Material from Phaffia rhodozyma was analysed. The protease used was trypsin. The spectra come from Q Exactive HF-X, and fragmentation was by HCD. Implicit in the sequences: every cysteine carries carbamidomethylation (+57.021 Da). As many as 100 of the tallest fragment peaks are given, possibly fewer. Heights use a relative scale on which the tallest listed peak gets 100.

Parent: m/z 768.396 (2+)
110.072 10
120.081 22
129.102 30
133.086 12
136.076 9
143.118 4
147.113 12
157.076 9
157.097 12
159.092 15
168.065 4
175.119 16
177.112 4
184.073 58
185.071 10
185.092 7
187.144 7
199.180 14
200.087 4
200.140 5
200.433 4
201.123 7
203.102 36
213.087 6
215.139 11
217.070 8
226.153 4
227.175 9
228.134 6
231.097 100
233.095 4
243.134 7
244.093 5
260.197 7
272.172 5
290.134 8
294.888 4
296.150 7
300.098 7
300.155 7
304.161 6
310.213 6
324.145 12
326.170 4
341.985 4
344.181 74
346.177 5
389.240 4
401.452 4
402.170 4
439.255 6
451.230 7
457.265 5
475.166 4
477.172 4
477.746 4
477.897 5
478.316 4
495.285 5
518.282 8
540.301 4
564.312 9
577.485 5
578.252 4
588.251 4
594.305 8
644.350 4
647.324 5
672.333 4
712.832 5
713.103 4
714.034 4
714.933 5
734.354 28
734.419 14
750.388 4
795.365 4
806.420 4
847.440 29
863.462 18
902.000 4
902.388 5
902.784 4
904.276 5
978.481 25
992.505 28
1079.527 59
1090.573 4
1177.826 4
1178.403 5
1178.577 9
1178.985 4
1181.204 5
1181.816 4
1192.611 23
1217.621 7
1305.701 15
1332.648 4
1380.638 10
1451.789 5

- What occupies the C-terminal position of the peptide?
  K, lysine.

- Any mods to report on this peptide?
  None.

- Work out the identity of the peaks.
  y1: 147.113
y2: 260.197
y3: 389.240
y4: 518.282
y5: 647.324
y6: 734.354
y7: 847.440
y8: 978.481
y9: 1079.527
y10: 1192.611
y11: 1305.701
b2: 231.097
b3: 344.181
b4: 457.265
y1-H2O: 129.102
y11-H2O 2+: 644.350
b2-H2O: 213.087
b3-H2O: 326.170
b4-H2O: 439.255
b5-H2O: 540.301
a2: 203.102
internal-LT-CO: 187.144
internal-LL-CO: 199.180
internal-LS: 201.123
internal-LT: 215.139
internal-LL: 227.175
internal-TM: 233.095
internal-EL: 243.134
internal-LTM: 346.177
internal-SEEE: 475.166

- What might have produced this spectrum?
  1) TELLTMLSEEELK, 0.99

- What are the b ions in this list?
  b2, b3 and b4.

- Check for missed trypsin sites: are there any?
  None present.

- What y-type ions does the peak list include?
  y1, y2, y3, y4, y5, y6, y7, y8, y9, y10 and y11.

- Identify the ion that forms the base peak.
  At m/z 231.097: b2, corresponding to the first 2 residues (TE), charge 1+.